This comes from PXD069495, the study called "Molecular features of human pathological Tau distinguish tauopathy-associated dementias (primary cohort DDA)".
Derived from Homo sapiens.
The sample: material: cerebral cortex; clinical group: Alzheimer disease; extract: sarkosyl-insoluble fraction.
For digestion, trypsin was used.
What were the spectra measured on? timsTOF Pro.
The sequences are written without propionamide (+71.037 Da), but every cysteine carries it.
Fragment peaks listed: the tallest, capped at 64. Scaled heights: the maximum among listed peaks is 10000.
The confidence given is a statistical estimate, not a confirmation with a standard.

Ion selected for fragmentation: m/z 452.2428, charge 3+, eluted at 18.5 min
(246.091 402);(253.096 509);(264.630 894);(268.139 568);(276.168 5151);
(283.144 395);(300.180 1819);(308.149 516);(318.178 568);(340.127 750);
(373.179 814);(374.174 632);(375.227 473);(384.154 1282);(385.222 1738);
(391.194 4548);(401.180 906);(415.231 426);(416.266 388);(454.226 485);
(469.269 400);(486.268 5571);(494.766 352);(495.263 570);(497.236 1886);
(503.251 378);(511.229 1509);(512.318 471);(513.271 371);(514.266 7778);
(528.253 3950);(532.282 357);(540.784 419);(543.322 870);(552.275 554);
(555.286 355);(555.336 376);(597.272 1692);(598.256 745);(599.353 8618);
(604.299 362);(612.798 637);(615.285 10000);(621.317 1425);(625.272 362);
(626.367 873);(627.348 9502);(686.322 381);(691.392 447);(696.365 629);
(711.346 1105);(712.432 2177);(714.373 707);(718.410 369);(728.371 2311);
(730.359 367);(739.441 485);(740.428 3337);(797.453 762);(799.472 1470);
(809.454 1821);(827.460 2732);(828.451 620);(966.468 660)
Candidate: IDREIISHDTR
ID confidence: secure, 99%
PTMs: none; Molecular formula: C56H95N19O20; Theoretical neutral mass: 1353.7001 Da; Matched intensity: 82%; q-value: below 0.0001; Protein match: NADH-cytochrome b5 reductase 3 (CYB5R3, P00387); Location: 48-58; Species: Homo sapiens; Measured neutral mass: 1353.707 Da; Termini: one end was not made by the enzyme; Stretches of unproven order: D2-R3, T10-R11
Peak labels:
253.096	HD internal
264.630	y4 2+
276.168	y2
308.149	y5 2+
340.127	SHD internal
373.179	y3-H2O
374.174	y3-NH3
385.222	b3
391.194	y3
401.180	DRE internal
486.268	a4
497.236	b4-NH3
511.229	y4-NH3
512.318	REII internal
514.266	b4
528.253	y4
555.286	y9-NH3 2+
597.272	y5-H2O
598.256	y5-NH3
599.353	a5
612.798	y10-NH3 2+
615.285	y5
621.317	y10 2+
627.348	b5
711.346	y6-NH3
712.432	a6
728.371	y6
740.428	b6
799.472	a7
809.454	b7-H2O
827.460	b7